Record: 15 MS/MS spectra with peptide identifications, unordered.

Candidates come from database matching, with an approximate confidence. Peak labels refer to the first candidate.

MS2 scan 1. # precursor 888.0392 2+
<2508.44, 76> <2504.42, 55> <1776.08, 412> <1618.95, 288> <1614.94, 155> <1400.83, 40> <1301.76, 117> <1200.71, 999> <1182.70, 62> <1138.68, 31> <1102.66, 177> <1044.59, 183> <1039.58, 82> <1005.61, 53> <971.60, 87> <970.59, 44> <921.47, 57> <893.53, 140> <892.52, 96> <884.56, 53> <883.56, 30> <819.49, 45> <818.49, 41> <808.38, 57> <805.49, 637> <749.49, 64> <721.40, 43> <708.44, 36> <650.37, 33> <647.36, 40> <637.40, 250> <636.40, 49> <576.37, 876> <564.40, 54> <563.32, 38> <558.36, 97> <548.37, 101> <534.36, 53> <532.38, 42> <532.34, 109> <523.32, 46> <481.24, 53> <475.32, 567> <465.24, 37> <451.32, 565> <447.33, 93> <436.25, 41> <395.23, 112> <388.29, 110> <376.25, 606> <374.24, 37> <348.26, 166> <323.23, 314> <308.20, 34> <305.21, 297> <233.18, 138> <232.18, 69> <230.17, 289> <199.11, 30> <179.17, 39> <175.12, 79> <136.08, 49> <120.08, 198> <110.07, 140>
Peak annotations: 451.32 y1, 637.40 y2, 708.44 y3, 805.49 y4, 892.52 y5, 1005.61 y6, 1102.66 y7, 376.25 b1, 475.32 b2, 576.37 b3, 883.56 b6, 970.59 b7, 1138.68 b9, 558.36 b3-H2O, 348.26 a1, 447.33 a2, 548.37 a3, 199.11 TP internal, 308.20 PPL internal, 395.23 VTPP internal, 563.32 PPLSPA internal, 305.21 whole tag
Sequence: (tmtpro)-AVTPPLSPAWK(tmtpro)
Probability: 99%
Chemical formula: C72[13C]14H137N15[15N]4O20
Calculated monoisotopic mass: 1774.0638 Da
Mass error: +0.0 ppm
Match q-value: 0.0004
Neutral mass: 1774.064 Da

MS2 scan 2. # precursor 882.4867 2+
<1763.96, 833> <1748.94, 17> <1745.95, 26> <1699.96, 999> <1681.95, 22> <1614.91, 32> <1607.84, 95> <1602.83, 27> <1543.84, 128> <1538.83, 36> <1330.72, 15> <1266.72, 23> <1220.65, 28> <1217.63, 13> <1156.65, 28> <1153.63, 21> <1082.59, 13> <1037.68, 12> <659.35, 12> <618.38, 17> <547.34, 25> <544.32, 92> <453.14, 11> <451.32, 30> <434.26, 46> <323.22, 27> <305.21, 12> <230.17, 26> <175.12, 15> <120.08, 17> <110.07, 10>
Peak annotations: 175.12 y1, 544.32 y5, 659.35 y6, 1217.63 y11, 1330.72 y12, 434.26 b1, 547.34 b2, 618.38 b3, 1220.65 b8, 1082.59 y10-CH4SO, 1153.63 y11-CH4SO, 1266.72 y12-CH4SO, 1156.65 b8-CH4SO, 1763.96 precursor, 305.21 whole tag
Sequence: (tmtpro)-EIAM(ox)QLVDLAQGR
Probability: 90%
Chemical formula: C69[13C]7H131N19[15N]2O24S
Calculated monoisotopic mass: 1762.9572 Da
Mass error: +0.9 ppm
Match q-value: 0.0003
Neutral mass: 1762.959 Da

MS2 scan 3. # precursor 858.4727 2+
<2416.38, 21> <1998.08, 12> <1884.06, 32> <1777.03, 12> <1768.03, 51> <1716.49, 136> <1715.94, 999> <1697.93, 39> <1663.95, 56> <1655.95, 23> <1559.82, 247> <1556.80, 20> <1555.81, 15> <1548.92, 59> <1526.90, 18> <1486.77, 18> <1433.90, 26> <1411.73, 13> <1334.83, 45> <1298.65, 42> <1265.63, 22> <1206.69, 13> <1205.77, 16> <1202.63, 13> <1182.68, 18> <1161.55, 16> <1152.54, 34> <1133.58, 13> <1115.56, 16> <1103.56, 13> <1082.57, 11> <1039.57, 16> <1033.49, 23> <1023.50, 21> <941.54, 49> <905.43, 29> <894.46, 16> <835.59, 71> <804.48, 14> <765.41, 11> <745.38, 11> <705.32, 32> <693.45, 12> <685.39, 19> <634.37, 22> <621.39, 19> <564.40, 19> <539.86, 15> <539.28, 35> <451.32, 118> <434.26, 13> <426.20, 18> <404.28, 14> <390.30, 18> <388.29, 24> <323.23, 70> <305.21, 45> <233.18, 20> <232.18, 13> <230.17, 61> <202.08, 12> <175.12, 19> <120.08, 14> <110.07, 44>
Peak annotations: 451.32 y1, 564.40 y2, 693.45 y3, 1082.57 y6, 1298.65 y8, 634.37 b3, 765.41 b4, 894.46 b5, 1023.50 b6, 1152.54 b7, 1265.63 b8, 804.48 y4-H2O, 390.30 a1, 1715.94 precursor, 305.21 whole tag
Sequence: (tmtpro)-ISEMEEELK(tmtpro)
Probability: 90%
Chemical formula: C62[13C]14H128N12[15N]4O25S
Calculated monoisotopic mass: 1714.9308 Da
Mass error: +0.0 ppm
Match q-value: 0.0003
Neutral mass: 1714.931 Da

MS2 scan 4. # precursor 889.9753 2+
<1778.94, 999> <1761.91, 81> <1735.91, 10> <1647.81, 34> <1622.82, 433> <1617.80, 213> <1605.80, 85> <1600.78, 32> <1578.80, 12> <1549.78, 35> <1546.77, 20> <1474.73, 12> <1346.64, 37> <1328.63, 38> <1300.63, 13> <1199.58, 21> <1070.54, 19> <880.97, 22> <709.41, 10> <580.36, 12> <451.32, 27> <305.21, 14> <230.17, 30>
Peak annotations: 451.32 y1, 580.36 y2, 709.41 y3, 1070.54 b6, 1199.58 b7, 1328.63 b8, 1300.63 y8-H2O, 880.97 precursor-H2O 2+, 1778.94 precursor, 305.21 whole tag
Sequence: (tmtpro)-REYTSEEEK(tmtpro)
Probability: 90%
Chemical formula: C64[13C]14H125N15[15N]4O27
Calculated monoisotopic mass: 1777.9343 Da
Mass error: +1.0 ppm
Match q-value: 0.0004
Neutral mass: 1777.936 Da

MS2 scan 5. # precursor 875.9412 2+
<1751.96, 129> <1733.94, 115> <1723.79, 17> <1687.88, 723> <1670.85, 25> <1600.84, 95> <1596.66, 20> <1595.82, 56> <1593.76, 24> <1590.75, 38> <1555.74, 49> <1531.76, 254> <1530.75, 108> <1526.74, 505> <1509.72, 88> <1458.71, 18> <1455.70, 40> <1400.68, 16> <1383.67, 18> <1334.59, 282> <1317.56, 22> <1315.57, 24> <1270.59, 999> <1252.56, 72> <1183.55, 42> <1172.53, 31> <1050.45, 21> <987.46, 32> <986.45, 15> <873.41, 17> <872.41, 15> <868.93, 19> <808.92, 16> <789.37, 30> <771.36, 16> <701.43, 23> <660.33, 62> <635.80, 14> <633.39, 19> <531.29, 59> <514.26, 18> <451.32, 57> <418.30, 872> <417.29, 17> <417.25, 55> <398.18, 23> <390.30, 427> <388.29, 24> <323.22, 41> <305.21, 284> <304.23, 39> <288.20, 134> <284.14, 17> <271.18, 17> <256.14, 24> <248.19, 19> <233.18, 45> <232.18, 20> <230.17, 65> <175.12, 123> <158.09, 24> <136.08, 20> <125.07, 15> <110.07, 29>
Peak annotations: 175.12 y1, 288.20 y2, 417.25 y3, 531.29 y4, 660.33 y5, 789.37 y6, 1050.45 y8, 418.30 b1, 701.43 b3, 158.09 y1-NH3, 271.18 y2-NH3, 514.26 y4-NH3, 771.36 y6-H2O, 872.41 y7-CH4SO, 986.45 y8-CH4SO, 1172.53 y9-CH4SO, 1315.57 y10-H2O, 390.30 a1, 398.18 PWN internal, 305.21 whole tag
Sequence: (tmtpro)-IPWNM(ox)EENELR
Probability: 99%
Chemical formula: C70[13C]7H120N18[15N]2O24S
Calculated monoisotopic mass: 1749.8681 Da
Mass error: -0.1 ppm
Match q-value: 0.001
Neutral mass: 1749.868 Da

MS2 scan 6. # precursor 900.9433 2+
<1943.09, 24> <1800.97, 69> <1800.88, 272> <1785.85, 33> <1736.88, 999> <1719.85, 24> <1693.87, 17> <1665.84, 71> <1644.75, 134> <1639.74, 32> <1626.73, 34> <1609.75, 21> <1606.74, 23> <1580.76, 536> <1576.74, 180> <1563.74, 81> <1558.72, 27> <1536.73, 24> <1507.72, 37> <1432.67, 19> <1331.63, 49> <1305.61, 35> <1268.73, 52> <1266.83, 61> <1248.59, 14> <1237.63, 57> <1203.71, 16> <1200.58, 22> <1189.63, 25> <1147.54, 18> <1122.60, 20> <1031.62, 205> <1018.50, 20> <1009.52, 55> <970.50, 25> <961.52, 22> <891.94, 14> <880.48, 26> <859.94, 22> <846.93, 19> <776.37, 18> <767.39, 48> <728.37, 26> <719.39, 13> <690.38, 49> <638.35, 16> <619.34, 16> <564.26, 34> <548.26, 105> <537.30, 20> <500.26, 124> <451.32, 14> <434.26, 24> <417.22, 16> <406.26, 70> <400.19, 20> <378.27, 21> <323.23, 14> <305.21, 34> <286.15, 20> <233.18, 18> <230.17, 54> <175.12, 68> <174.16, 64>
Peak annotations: 175.12 y1, 417.22 y3, 564.26 y4, 406.26 b1, 537.30 b2, 638.35 b3, 767.39 b4, 880.48 b5, 1009.52 b6, 1122.60 b7, 1237.63 b8, 286.15 y2-NH3, 400.19 y3-NH3, 500.26 y4-CH4SO, 728.37 y6-CH4SO, 970.50 y8-CH4SO, 1200.58 y10-CH4SO, 1331.63 y11-CH4SO, 1609.75 b11-NH3, 378.27 a1, 891.94 precursor-H2O 2+, 1800.88 precursor, 305.21 whole tag
Sequence: (tmtpro)-TMTELEIDM(ox)NQR
Probability: 90%
Chemical formula: C67[13C]7H126N18[15N]2O27S2
Calculated monoisotopic mass: 1799.8718 Da
Mass error: +0.1 ppm
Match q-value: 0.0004
Neutral mass: 1799.872 Da

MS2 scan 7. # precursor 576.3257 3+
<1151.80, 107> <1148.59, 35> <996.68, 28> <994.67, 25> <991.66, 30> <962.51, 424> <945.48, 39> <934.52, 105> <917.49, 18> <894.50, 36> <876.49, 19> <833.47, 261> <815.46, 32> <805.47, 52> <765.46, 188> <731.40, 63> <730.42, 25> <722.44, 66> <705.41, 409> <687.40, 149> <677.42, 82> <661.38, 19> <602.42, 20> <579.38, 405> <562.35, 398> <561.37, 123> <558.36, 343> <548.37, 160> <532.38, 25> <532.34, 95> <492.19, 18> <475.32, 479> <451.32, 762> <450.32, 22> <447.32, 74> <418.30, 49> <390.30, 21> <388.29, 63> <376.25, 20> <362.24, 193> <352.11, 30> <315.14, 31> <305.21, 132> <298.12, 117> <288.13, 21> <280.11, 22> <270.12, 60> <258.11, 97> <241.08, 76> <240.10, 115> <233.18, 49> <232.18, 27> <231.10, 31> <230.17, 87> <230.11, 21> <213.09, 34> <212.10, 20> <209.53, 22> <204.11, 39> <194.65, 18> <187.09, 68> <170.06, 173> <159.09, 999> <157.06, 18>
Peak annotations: 451.32 y1, 579.38 y2, 765.46 y3, 894.50 y4, 362.24 b1, 475.32 b2, 705.41 b4, 833.47 b5, 962.51 b6, 1148.59 b7, 561.37 y2-H2O, 562.35 y2-NH3, 876.49 y4-H2O, 558.36 b3-H2O, 687.40 b4-H2O, 815.46 b5-H2O, 945.48 b6-NH3, 447.32 a2, 548.37 a3, 677.42 a4, 805.47 a5, 934.52 a6, 213.09 TE-H2O internal, 230.11 EQ-CO internal, 231.10 TE internal, 240.10 EQ-H2O internal, 258.11 EQ internal, 315.14 WQ internal, 159.09 immonium W, 305.21 whole tag
Sequence: (tmtpro)-GLTEQEWQK(tmtpro)
Probability: 99%
Chemical formula: C65[13C]14H125N15[15N]4O23
Calculated monoisotopic mass: 1725.9547 Da
Mass error: +0.3 ppm
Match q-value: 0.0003
Neutral mass: 1725.955 Da

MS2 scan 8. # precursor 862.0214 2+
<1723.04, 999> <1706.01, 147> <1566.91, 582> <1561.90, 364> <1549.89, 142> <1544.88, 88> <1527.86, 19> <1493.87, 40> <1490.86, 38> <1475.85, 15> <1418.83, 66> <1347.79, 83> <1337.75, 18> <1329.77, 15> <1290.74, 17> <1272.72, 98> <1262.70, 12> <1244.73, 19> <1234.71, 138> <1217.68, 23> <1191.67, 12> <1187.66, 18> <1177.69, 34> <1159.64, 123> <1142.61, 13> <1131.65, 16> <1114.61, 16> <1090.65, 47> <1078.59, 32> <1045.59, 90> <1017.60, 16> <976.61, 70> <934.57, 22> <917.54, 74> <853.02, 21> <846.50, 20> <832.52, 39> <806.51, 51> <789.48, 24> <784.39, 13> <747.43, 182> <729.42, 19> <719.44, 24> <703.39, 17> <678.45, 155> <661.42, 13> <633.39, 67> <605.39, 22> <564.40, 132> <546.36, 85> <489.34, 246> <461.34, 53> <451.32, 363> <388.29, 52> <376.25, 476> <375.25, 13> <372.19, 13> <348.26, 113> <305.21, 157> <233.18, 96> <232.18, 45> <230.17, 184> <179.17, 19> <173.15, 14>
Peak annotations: 451.32 y1, 564.40 y2, 678.45 y3, 806.51 y4, 976.61 y6, 1090.65 y7, 1177.69 y8, 1234.71 y9, 1347.79 y10, 376.25 b1, 489.34 b2, 546.36 b3, 633.39 b4, 747.43 b5, 917.54 b7, 1045.59 b8, 1159.64 b9, 1272.72 b10, 661.42 y3-NH3, 789.48 y4-NH3, 846.50 y5-NH3, 1217.68 y9-NH3, 729.42 b5-H2O, 1142.61 b9-NH3, 348.26 a1, 461.34 a2, 605.39 a4, 719.44 a5, 1017.60 a8, 1131.65 a9, 1244.73 a10, 853.02 precursor-H2O 2+, 1723.04 precursor, 372.19 IGSN internal, 305.21 whole tag
Sequence: (tmtpro)-AIGSNLGQNLK(tmtpro)
Probability: 99%
Chemical formula: C63[13C]14H133N17[15N]4O22
Calculated monoisotopic mass: 1722.0285 Da
Mass error: -0.2 ppm
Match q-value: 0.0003
Neutral mass: 1722.028 Da

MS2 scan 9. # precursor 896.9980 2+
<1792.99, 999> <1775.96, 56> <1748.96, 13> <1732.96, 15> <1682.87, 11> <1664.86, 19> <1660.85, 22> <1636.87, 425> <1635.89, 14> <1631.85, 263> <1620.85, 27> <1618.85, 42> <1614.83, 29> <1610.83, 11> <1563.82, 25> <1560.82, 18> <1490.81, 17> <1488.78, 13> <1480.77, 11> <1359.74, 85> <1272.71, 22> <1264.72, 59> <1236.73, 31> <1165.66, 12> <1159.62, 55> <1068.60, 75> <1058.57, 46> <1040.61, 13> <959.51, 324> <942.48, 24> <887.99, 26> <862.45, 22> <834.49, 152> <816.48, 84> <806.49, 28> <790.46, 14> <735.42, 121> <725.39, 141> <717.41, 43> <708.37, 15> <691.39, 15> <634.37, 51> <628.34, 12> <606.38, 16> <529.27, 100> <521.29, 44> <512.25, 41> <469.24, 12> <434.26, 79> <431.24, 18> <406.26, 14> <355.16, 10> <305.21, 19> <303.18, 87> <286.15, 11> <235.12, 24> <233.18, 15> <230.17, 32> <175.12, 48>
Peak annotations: 175.12 y1, 303.18 y2, 529.27 y4, 628.34 y5, 725.39 y6, 862.45 y7, 959.51 y8, 1058.57 y9, 1159.62 y10, 1272.71 y11, 1359.74 y12, 434.26 b1, 521.29 b2, 634.37 b3, 735.42 b4, 834.49 b5, 1068.60 b7, 1165.66 b8, 1264.72 b9, 1490.81 b11, 286.15 y2-NH3, 512.25 y4-NH3, 708.37 y6-NH3, 942.48 y8-NH3, 717.41 b4-H2O, 816.48 b5-H2O, 406.26 a1, 606.38 a3, 806.49 a5, 1040.61 a7, 1236.73 a9, 887.99 precursor-H2O 2+, 1792.99 precursor, 235.12 PH internal, 355.16 PEQ internal, 431.24 VPHP internal, 305.21 whole tag
Sequence: (tmtpro)-ESLTVPHPVPEQR
Probability: 99%
Chemical formula: C73[13C]7H130N20[15N]2O24
Calculated monoisotopic mass: 1791.9804 Da
Mass error: +0.6 ppm
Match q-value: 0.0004
Neutral mass: 1791.981 Da

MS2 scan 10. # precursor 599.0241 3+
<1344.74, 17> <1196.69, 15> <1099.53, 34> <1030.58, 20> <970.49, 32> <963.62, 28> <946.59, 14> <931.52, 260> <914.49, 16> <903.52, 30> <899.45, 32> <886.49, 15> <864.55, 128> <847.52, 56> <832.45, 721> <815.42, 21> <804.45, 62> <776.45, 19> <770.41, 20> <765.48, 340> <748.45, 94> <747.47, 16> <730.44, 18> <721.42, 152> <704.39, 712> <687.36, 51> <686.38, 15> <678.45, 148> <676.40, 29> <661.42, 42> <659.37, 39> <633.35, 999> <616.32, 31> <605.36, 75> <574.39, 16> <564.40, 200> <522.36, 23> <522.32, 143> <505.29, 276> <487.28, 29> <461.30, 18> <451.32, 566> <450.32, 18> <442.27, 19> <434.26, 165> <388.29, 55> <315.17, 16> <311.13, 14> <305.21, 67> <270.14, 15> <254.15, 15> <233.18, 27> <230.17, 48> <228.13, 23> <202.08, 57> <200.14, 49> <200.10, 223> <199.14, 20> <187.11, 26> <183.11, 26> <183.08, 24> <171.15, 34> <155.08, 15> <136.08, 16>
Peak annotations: 451.32 y1, 564.40 y2, 678.45 y3, 765.48 y4, 864.55 y5, 963.62 y6, 434.26 b1, 505.29 b2, 633.35 b3, 704.39 b4, 832.45 b5, 931.52 b6, 1030.58 b7, 1344.74 b10, 661.42 y3-NH3, 747.47 y4-H2O, 748.45 y4-NH3, 847.52 y5-NH3, 946.59 y6-NH3, 487.28 b2-H2O, 616.32 b3-NH3, 686.38 b4-H2O, 687.36 b4-NH3, 815.42 b5-NH3, 914.49 b6-NH3, 605.36 a3, 676.40 a4, 804.45 a5, 903.52 a6, 171.15 VV-CO internal, 187.11 VS internal, 199.14 VV internal, 200.10 AQ internal, 200.14 QV-CO internal, 202.08 SN internal, 228.13 QV internal, 315.17 SNL internal, 305.21 whole tag
Sequence: (tmtpro)-EAQAQVVSNLK(tmtpro)
Probability: 99%
Chemical formula: C66[13C]14H137N17[15N]4O24
Calculated monoisotopic mass: 1794.0496 Da
Mass error: +0.5 ppm
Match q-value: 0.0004
Neutral mass: 1794.050 Da

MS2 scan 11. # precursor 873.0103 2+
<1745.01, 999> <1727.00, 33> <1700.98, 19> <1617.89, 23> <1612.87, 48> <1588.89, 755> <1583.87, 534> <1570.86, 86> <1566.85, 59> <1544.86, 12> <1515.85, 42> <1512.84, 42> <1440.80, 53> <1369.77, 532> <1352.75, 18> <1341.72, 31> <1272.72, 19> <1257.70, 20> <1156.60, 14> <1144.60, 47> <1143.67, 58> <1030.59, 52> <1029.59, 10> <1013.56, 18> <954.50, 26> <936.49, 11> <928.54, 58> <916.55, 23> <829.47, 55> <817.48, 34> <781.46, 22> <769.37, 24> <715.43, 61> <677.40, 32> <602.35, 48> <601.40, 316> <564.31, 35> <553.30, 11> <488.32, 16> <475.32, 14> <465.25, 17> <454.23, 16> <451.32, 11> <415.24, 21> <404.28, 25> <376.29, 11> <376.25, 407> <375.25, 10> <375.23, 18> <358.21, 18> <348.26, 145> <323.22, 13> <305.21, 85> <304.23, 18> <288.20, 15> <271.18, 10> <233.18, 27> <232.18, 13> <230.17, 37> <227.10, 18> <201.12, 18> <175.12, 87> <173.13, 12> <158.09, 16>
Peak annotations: 175.12 y1, 288.20 y2, 375.23 y3, 488.32 y4, 601.40 y5, 817.48 y7, 916.55 y8, 1030.59 y9, 1143.67 y10, 1272.72 y11, 1369.77 y12, 376.25 b1, 602.35 b3, 715.43 b4, 829.47 b5, 928.54 b6, 1029.59 b7, 1257.70 b9, 158.09 y1-NH3, 271.18 y2-NH3, 358.21 y3-NH3, 1013.56 y9-NH3, 348.26 a1, 1745.01 precursor, 173.13 VT-CO internal, 201.12 VT internal, 227.10 PE internal, 454.23 PELN internal, 553.30 PELNV internal, 305.21 whole tag
Sequence: (tmtpro)-APELNVTDLISLR
Probability: 99%
Chemical formula: C71[13C]7H134N18[15N]2O24
Calculated monoisotopic mass: 1744.0055 Da
Mass error: +0.3 ppm
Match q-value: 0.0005
Neutral mass: 1744.006 Da

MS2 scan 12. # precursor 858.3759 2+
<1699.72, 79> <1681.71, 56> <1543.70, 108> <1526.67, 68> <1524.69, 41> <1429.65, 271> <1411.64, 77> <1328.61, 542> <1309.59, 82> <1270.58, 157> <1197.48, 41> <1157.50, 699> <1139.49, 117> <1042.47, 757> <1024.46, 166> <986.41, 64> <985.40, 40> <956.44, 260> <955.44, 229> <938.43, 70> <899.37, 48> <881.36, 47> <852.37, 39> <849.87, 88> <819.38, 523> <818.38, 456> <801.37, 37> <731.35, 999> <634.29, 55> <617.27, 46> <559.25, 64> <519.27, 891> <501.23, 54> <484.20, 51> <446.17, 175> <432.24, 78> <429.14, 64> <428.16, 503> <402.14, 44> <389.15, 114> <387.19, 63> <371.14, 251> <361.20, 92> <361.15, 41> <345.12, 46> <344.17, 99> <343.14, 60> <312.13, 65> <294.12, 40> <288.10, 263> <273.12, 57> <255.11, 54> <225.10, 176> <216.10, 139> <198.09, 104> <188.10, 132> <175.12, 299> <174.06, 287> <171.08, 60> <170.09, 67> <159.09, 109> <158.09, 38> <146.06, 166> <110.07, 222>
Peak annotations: 175.12 y1, 361.20 y2, 432.24 y3, 519.27 y4, 634.29 y5, 731.35 y6, 818.38 y7, 955.44 y8, 1042.47 y9, 1157.50 y10, 1270.58 y11, 174.06 b1, 288.10 b2, 389.15 b3, 446.17 b4, 559.25 b5, 985.40 b9, 1197.48 b11, 158.09 y1-NH3, 344.17 y2-NH3, 617.27 y5-NH3, 1024.46 y9-H2O, 1139.49 y10-H2O, 1309.59 y12-H2O, 1524.69 y14-H2O, 371.14 b3-H2O, 428.16 b4-H2O, 429.14 b4-NH3, 484.20 b9-H2O 2+, 146.06 a1, 361.15 a3, 188.10 NT-CO internal, 198.09 NT-H2O internal, 216.10 NT internal, 225.10 SH internal, 255.11 NTG-H2O internal, 273.12 NTG internal, 294.12 SHS-H2O internal, 312.13 SHS internal, 387.19 TGLD internal, 110.07 immonium H, 159.09 immonium W, 956.44 y8 isotope
Sequence: (ac)-MNTGLDSHSPDSAWR
Probability: 99%
Chemical formula: C71H106N22O26S
Calculated monoisotopic mass: 1714.7369 Da
Mass error: +0.2 ppm
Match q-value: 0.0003
Neutral mass: 1714.737 Da

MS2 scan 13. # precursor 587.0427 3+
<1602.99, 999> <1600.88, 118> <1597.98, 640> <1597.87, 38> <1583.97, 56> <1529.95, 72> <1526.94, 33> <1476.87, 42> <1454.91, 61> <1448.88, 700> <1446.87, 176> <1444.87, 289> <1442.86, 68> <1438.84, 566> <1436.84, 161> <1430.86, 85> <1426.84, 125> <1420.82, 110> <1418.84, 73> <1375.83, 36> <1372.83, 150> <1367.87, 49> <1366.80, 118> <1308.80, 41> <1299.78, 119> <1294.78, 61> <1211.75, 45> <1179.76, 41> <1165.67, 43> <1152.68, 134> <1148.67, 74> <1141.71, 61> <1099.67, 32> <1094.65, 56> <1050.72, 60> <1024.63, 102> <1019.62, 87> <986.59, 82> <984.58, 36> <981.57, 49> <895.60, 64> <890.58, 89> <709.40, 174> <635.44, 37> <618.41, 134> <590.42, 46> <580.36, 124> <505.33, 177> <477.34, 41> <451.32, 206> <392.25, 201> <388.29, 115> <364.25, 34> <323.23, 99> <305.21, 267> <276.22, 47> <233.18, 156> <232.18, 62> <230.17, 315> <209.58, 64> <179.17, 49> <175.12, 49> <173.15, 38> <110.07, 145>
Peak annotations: 451.32 y1, 580.36 y2, 709.40 y3, 1141.71 y4, 1367.87 y6, 392.25 b1, 505.33 b2, 618.41 b3, 1050.72 b4, 1179.76 b5, 1308.80 b6, 364.25 a1, 477.34 a2, 590.42 a3, 305.21 whole tag
Sequence: (tmtpro)-SLLK(tmtpro)EEK(tmtpro)
Probability: 99%
Chemical formula: C61[13C]21H142N12[15N]6O22
Calculated monoisotopic mass: 1758.1073 Da
Mass error: -0.6 ppm
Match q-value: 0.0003
Neutral mass: 1758.106 Da

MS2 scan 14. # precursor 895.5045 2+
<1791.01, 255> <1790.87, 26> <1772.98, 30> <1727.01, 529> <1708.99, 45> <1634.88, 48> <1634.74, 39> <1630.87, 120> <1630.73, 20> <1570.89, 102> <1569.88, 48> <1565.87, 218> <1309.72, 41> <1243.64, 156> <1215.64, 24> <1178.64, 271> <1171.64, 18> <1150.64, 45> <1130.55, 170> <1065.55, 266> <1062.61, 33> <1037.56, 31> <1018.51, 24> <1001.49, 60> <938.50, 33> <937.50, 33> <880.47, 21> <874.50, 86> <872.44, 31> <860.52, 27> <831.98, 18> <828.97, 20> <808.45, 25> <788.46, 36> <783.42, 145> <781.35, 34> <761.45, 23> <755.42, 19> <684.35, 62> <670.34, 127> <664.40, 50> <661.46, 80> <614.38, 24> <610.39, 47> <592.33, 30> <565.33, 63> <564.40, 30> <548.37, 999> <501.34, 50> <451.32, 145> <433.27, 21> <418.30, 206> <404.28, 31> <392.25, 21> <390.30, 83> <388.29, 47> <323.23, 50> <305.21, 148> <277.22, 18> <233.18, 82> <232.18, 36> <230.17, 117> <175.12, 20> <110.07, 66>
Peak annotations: 451.32 y1, 548.37 y2, 661.46 y3, 1062.61 y7, 418.30 b1, 565.33 b2, 872.44 b5, 1001.49 b6, 501.34 b2-CH4SO, 664.40 b3-CH4SO, 808.45 b5-CH4SO, 937.50 b6-CH4SO, 1065.55 b7-CH4SO, 1178.64 b8-CH4SO, 390.30 a1, 305.21 whole tag, 938.50 b6-CH4SO isotope
Sequence: (tmtpro)-LM(ox)YGSEQIPK(tmtpro)
Probability: 99%
Chemical formula: C68[13C]14H134N14[15N]4O23S
Calculated monoisotopic mass: 1788.9941 Da
Mass error: +0.2 ppm
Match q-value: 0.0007
Neutral mass: 1788.994 Da

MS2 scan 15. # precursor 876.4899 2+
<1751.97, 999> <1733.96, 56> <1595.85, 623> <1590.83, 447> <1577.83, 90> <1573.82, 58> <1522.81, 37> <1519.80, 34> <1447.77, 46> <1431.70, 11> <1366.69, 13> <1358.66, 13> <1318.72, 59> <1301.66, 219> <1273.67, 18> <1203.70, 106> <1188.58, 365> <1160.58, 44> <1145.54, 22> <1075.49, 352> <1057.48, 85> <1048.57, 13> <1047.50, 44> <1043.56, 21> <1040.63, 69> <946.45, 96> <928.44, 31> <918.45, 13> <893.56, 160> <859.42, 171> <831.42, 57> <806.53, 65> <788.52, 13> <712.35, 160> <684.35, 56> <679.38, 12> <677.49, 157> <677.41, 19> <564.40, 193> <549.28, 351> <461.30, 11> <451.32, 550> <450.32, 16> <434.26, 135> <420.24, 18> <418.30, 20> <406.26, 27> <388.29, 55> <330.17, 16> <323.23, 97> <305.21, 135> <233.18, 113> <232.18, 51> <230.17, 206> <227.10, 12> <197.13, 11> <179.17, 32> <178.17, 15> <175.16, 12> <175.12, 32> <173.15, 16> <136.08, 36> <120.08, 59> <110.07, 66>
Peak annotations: 451.32 y1, 564.40 y2, 677.49 y3, 806.53 y4, 893.56 y5, 1040.63 y6, 1203.70 y7, 1318.72 y8, 434.26 b1, 549.28 b2, 712.35 b3, 859.42 b4, 946.45 b5, 1075.49 b6, 1188.58 b7, 1301.66 b8, 788.52 y4-H2O, 928.44 b5-H2O, 1057.48 b6-H2O, 406.26 a1, 684.35 a3, 831.42 a4, 918.45 a5, 1047.50 a6, 1160.58 a7, 1273.67 a8, 1751.97 precursor, 330.17 SEL internal, 120.08 immonium F, 136.08 immonium Y, 305.21 whole tag
Sequence: (tmtpro)-EDYFSELIK(tmtpro)
Probability: 99%
Chemical formula: C69[13C]14H128N12[15N]4O24
Calculated monoisotopic mass: 1750.9638 Da
Mass error: +0.8 ppm
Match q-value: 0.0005
Neutral mass: 1750.965 Da

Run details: Origin (species): Python bivittatus. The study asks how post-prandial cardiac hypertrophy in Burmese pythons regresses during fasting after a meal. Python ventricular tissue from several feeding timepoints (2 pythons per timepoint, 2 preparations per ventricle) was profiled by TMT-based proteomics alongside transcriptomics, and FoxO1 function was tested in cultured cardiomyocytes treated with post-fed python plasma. Cleaved with trypsin. Instrument of acquisition: Q Exactive HF-X. Fragment m/z values are singly charged equivalents where a charge could be assigned, and as recorded otherwise.